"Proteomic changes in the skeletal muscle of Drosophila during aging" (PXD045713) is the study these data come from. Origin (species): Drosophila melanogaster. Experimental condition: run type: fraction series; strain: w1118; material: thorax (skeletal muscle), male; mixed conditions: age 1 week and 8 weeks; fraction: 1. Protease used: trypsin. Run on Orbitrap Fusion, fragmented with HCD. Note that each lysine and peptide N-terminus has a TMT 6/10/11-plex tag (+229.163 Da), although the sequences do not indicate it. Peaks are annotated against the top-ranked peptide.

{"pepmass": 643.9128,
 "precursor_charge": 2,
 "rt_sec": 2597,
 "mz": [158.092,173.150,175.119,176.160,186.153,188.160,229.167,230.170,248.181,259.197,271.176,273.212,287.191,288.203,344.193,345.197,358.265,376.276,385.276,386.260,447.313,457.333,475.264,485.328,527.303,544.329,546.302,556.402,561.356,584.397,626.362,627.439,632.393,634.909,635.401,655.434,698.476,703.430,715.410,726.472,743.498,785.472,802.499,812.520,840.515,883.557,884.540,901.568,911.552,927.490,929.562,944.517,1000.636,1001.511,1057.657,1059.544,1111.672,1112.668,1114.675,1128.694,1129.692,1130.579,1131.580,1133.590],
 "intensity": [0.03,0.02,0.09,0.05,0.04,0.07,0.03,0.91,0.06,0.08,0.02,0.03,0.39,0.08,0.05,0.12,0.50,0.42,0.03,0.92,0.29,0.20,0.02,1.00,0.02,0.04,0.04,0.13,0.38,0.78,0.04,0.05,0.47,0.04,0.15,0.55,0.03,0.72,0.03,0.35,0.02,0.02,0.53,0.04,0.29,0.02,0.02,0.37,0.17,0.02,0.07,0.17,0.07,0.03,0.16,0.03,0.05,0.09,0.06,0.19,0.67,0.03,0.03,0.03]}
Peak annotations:
m/z 376.276: y1
m/z 447.313: y2
m/z 561.356: y3
m/z 632.393: y4
m/z 703.430: y5
m/z 802.499: y6
m/z 901.568: y7
m/z 1000.636: y8
m/z 287.191: b1
m/z 386.260: b2
m/z 485.328: b3
m/z 584.397: b4
m/z 655.434: b5
m/z 726.472: b6
m/z 840.515: b7
m/z 911.552: b8
m/z 544.329: y3-17
m/z 785.472: y6-17
m/z 884.540: y7-17
m/z 259.197: a1
m/z 358.265: a2
m/z 457.333: a3
m/z 556.402: a4
m/z 627.439: a5
m/z 698.476: a6
m/z 812.520: a7
m/z 883.557: a8
m/z 634.909: parent-18(2+)
m/z 635.401: parent-17(2+)
m/z 230.170: tag ion
Possible peptides: {"GVVVAANAK": "99%"}
Mods: only the fixed ones
Precursor error: -1.0 ppm
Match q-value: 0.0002
Measured neutral mass: 1285.811 Da
Residues the ladder does not order: none